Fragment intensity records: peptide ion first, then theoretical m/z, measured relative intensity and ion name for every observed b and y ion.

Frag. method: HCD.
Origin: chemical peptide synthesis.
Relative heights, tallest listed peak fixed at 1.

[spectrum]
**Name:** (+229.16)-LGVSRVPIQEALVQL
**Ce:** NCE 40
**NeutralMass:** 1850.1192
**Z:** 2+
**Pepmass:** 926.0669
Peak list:
> [132.10, 0.05] y1
> [260.16, 0.04] y2
> [343.25, 0.12] b1
> [400.28, 0.09] b2
> [469.80, 0.03] b7(2+)
> [499.34, 0.10] b3
> [526.34, 0.05] b8(2+)
> [586.38, 0.04] b4
> [590.37, 0.24] b9(2+)
> [654.90, 1.00] b10(2+)
> [690.41, 0.84] b11(2+)
> [742.48, 0.09] b5
> [746.96, 0.24] b12(2+)
> [841.55, 0.03] b6
> [860.52, 0.01] b14(2+)
> [1051.68, 0.03] b8
> [1179.74, 0.03] b9
> [1308.78, 0.13] b10
> [1379.82, 0.06] b11
> [1492.90, 0.03] b12
> [1508.88, 0.02] y14

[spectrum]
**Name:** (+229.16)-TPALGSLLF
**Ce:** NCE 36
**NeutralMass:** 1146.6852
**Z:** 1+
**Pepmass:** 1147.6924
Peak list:
> [279.17, 0.03] y2
> [331.22, 1.00] b1
> [428.27, 0.03] b2
> [499.31, 0.72] b3
> [612.39, 0.40] b4
> [669.41, 0.37] b5
> [756.45, 0.72] b6
> [817.48, 0.06] y8
> [869.53, 0.29] b7
> [982.61, 0.13] b8

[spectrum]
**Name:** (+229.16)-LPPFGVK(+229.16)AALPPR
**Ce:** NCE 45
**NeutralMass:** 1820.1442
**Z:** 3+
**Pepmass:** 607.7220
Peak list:
> [175.12, 0.62] y1
> [272.17, 0.13] y2
> [343.25, 1.00] b1
> [369.22, 0.51] y3
> [440.31, 0.09] b2
> [482.31, 0.10] y4
> [491.32, 0.08] y7(2+)
> [553.35, 0.13] y5
> [569.37, 0.14] y9(2+)
> [599.39, 0.11] b7(2+)
> [624.38, 0.19] y6
> [634.91, 0.11] b8(2+)
> [642.90, 0.15] y10(2+)
> [670.43, 0.13] b9(2+)
> [684.43, 0.04] b4
> [691.43, 0.52] y11(2+)
> [739.96, 0.36] y12(2+)
> [741.45, 0.11] b5
> [981.64, 0.10] y7
> [1080.71, 0.03] y8
> [1137.73, 0.11] y9
> [1284.80, 0.09] y10
> [1381.85, 0.14] y11
> [1478.90, 0.03] y12

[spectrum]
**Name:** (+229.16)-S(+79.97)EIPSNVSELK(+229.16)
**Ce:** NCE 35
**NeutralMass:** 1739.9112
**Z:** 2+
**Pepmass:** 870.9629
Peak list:
> [376.28, 0.68] y1
> [397.17, 0.18] b1
> [489.36, 0.43] y2
> [526.21, 0.22] b2
> [551.82, 0.05] y8(2+)
> [618.40, 0.16] y3
> [639.30, 0.44] b3
> [705.43, 0.39] y4
> [804.50, 0.14] y5
> [918.55, 0.08] y6
> [937.42, 0.02] b6
> [1005.58, 0.09] y7
> [1102.63, 1.00] y8
> [1215.71, 0.12] y9
> [1344.76, 0.06] y10

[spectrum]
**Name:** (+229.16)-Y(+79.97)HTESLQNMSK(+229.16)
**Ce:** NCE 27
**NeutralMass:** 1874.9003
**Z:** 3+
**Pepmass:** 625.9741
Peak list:
> [356.16, 0.03] b3(2+)
> [376.28, 0.28] y1
> [418.73, 0.11] y5(2+)
> [420.68, 0.32] b4(2+)
> [463.31, 0.98] y2
> [464.19, 0.41] b5(2+)
> [475.27, 0.02] y6(2+)
> [520.74, 0.26] b6(2+)
> [584.77, 1.00] b7(2+)
> [594.35, 0.47] y3
> [610.26, 0.07] b2
> [641.79, 0.96] b8(2+)
> [707.31, 0.27] b9(2+)
> [708.39, 0.72] y4
> [750.82, 0.04] b10(2+)
> [836.45, 0.26] y5
> [840.35, 0.10] b4
> [927.38, 0.03] b5
> [949.53, 0.02] y6
> [1036.57, 0.03] y7
> [1040.47, 0.07] b6
> [1168.52, 0.04] b7

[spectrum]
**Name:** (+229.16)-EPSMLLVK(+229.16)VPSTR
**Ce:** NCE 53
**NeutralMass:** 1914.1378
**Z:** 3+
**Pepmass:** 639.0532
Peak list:
> [175.12, 0.58] y1
> [276.17, 0.11] y2
> [359.21, 1.00] b1
> [363.20, 0.04] y3
> [456.27, 0.12] b2
> [460.25, 0.51] y4
> [543.30, 0.64] b3
> [559.32, 0.13] y5
> [564.87, 0.03] y8(2+)
> [674.34, 0.54] b4
> [787.42, 0.25] b5
> [900.51, 0.14] b6
> [916.58, 0.06] y6
> [999.57, 0.04] b7
> [1015.65, 0.05] y7
> [1128.73, 0.04] y8

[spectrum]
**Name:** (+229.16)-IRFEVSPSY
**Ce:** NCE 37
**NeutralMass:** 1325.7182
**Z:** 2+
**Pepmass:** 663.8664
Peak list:
> [182.08, 0.20] y1
> [269.11, 0.36] y2
> [343.25, 0.09] b1
> [366.17, 0.56] y3
> [388.24, 1.00] b4(2+)
> [437.77, 0.18] b5(2+)
> [453.20, 0.11] y4
> [481.29, 0.54] b6(2+)
> [499.36, 0.09] b2
> [529.81, 0.26] b7(2+)
> [573.33, 0.38] b8(2+)
> [646.42, 0.05] b3
> [775.47, 0.58] b4
> [874.53, 0.20] b5
> [961.57, 0.41] b6
> [984.48, 0.05] y8
> [1145.65, 0.06] b8

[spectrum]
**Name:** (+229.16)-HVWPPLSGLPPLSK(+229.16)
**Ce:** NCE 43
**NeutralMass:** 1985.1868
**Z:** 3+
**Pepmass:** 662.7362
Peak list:
> [326.69, 0.13] b3(2+)
> [337.23, 0.35] y4(2+)
> [367.23, 0.67] b1
> [375.22, 1.00] b4(2+)
> [376.28, 0.21] y1
> [385.75, 0.51] y5(2+)
> [423.74, 0.02] b5(2+)
> [463.31, 0.81] y2
> [466.30, 0.85] b2
> [552.31, 0.01] b8(2+)
> [576.39, 0.37] y3
> [652.38, 0.58] b3
> [673.44, 0.59] y4
> [749.43, 0.03] b4
> [770.50, 0.40] y5
> [959.57, 0.01] b6
> [1103.62, 0.03] b8